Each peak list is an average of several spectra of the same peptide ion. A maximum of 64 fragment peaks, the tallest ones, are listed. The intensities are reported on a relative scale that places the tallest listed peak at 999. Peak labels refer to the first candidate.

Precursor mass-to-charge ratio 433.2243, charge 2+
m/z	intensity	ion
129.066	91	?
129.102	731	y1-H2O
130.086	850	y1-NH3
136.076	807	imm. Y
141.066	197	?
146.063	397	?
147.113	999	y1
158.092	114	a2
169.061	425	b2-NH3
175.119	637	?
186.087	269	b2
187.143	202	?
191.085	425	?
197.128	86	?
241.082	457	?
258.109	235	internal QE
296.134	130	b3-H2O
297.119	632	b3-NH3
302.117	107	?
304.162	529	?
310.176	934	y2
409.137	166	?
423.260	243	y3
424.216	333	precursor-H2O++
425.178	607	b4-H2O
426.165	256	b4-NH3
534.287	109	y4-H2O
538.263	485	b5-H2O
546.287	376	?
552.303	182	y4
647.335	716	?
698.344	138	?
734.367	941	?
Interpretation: QGQELYK
Estimated probability: 99%
Next best: none
Mods: none | Molecular formula: C38H60N10O13 | Matched intensity: 60% | Protein: L-arabinose-binding periplasmic protein (araF, P02924) | Residues: 140-146

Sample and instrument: This sample is of Escherichia coli origin. These are HCD spectra.